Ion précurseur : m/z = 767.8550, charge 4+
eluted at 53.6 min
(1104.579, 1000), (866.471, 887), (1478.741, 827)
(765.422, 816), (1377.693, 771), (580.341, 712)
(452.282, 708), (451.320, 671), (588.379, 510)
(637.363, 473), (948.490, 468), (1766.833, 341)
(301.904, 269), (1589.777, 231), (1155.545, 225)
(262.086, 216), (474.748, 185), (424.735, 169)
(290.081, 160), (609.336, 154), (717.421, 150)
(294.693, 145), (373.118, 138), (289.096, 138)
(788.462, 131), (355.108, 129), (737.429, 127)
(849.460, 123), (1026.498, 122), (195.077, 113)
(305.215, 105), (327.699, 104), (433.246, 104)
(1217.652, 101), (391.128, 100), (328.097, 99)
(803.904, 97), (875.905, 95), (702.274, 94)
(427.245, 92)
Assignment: (tmtpro)-FQGQTC(cam)EM(ox)C(cam)QTC(cam)LGVC(cam)AEHK(tmtpro) (0.99)
Formula: C113[13C]14H204N32[15N]4O41S5 | Precursor error: -1.0 ppm | Bonds covered: 18 of 19 | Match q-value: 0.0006 | Residues the ladder does not order: G14-V15
Assigned peaks: y7+ at 1104.579, b5+ at 866.471, y10+ at 1478.741, b4+ at 765.422, y9+ at 1377.693, b2+ at 580.341, b1+ at 452.282, y1+ at 451.320, y2+ at 588.379, b3+ at 637.363, y5+ at 948.490, y12+ at 1766.833, y11-NH3+ at 1589.777, b7+ at 1155.545, internal TC(cam) at 262.086, y5++ at 474.748, internal C(cam)E at 290.081, y8++ at 609.336, y3+ at 717.421, y2++ at 294.693, internal TC(cam)E-H2O at 373.118, internal C(cam)Q at 289.096, y4+ at 788.462, a4+ at 737.429, b6+ at 1026.498, whole tag at 305.215, y8+ at 1217.652, internal TC(cam)E at 391.128, y11++ at 803.904

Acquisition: Recorded for this sample: organism: Homo sapiens; strain: H1299; material: cells. Proteins were proteolysed with trypsin. The experiment used Q Exactive HF-X as its mass spectrometer.